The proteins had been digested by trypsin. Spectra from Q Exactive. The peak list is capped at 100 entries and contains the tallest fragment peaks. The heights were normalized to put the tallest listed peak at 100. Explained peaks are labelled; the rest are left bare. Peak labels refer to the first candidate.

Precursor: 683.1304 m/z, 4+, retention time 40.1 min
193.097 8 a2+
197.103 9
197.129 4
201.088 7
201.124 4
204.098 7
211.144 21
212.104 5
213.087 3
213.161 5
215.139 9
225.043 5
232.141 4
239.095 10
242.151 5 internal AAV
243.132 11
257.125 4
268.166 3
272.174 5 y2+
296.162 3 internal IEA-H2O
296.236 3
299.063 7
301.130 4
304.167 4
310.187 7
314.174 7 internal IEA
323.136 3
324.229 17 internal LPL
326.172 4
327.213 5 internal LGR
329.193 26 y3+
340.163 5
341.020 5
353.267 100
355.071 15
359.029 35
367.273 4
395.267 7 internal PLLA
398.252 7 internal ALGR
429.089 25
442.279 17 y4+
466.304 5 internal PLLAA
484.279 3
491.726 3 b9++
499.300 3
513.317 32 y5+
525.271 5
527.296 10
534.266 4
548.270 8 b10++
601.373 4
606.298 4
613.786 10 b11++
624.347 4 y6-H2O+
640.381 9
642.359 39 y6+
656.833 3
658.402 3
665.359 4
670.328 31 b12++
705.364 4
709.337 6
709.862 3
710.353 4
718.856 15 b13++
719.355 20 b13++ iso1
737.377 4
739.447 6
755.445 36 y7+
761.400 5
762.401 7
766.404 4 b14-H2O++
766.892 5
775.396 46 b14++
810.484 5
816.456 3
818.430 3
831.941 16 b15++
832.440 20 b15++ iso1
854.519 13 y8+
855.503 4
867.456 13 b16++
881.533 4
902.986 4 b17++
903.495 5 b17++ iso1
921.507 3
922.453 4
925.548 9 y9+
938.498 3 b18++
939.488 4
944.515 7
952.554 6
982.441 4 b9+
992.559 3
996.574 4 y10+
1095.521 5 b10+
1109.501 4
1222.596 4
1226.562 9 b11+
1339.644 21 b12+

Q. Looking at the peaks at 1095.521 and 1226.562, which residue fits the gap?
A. Gap of 131.041 observed, consistent with residue mass 131.040 for methionine (M).

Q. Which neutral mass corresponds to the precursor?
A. 2728.492 Da. Working: subtract the proton mass 1.00728 from the m/z, then multiply by 4.

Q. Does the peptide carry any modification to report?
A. The answer is no.

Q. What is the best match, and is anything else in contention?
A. GYSLTGHHEIMLPLLAAAVIEALGRP, 99%

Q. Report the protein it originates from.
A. Uncharacterized protein (NITMOv2_4623, A0A0K2GJG6), residues 307 to 332.

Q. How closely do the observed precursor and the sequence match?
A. Compared with the calculated m/z (683.1256), the error amounts to +7.0 ppm.